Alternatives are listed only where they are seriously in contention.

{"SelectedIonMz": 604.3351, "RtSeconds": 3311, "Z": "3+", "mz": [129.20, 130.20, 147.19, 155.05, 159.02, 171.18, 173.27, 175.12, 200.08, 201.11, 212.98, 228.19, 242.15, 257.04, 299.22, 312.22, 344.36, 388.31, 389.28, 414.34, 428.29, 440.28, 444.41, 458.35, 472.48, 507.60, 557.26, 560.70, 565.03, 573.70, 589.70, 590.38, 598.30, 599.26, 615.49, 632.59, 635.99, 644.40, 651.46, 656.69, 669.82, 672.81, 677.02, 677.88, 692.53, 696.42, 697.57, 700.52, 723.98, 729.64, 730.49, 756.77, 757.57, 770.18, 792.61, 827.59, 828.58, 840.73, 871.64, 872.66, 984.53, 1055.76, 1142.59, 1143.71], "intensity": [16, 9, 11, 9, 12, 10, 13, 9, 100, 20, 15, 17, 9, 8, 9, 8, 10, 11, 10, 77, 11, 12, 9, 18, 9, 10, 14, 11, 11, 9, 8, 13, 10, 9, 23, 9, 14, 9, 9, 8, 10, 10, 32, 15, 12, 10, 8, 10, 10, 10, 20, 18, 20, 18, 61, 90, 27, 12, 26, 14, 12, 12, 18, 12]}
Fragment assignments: y8 at 827.59 | y8^2 at 414.34 | y15^2 at 792.61 | y8 isotope at 828.58 | b8 at 871.64 | y6 at 615.49 | y7 at 730.49 | b2 at 228.19 | b1 at 129.20 | y12^2 at 635.99 | b8 isotope at 872.66 | y13^2 at 692.53 | y10 at 1055.76 | b4 at 428.29 | y4 at 388.31 | y1 at 147.19 | b6-H2O at 651.46 | b3 at 299.22
First choice: (cam)-AVAELKSDIPDVQAGIK - leaning, 70%; alternatively something unlisted - doubtful, 30%

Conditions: Sample: Methylorubrum extorquens PA1. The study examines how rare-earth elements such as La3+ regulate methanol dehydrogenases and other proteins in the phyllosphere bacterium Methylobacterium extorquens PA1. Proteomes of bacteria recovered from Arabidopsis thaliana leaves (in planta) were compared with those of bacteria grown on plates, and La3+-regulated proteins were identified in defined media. Sample conditions: strain: PA1; material: bacterial cells. enzyme=trypsin. Spectra were recorded on Orbitrap Fusion using HCD fragmentation. Low-resolution MS/MS; allow 0.5 m/z on fragment masses.